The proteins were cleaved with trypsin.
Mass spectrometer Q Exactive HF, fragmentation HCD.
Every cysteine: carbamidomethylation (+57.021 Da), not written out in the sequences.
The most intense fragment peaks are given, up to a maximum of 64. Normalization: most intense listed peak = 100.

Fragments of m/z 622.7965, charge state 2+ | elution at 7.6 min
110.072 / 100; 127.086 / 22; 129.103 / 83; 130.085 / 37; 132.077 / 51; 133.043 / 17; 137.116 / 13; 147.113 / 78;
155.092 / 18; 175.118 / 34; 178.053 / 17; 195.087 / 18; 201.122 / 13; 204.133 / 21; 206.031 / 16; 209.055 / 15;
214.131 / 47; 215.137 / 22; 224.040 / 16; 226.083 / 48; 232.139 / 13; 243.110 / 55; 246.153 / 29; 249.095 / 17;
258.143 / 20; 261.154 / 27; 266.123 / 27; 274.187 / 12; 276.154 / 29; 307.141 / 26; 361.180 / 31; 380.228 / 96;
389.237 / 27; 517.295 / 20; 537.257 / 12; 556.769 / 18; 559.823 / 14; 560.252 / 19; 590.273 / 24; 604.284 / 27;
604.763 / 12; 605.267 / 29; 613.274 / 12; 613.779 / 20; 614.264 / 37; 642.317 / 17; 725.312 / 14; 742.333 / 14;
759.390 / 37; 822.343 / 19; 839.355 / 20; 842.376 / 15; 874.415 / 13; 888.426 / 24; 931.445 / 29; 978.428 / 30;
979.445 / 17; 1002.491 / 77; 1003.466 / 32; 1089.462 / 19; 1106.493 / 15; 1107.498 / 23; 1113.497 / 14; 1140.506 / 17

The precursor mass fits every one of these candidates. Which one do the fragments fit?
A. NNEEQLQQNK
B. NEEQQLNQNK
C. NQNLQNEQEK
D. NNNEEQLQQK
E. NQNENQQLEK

Answer: E, NQNENQQLEK. Tally of matched b and y ions: 2 for A, 3 for B, 5 for C, 2 for D and 8 for E.

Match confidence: very high, 99%
Peak labels: y(1)-H2O 129.103 | y(1)-NH3 130.085 | y(1) 147.113 | b(2)-NH3 226.083 | b(2) 243.110 | y(2)-H2O 258.143 | y(2) 276.154 | y(3) 389.237 | y(4) 517.295 | y(9)-H2O^2 556.769 | y(6) 759.390 | y(7) 888.426 | y(8) 1002.491 | y(9)-NH3 1113.497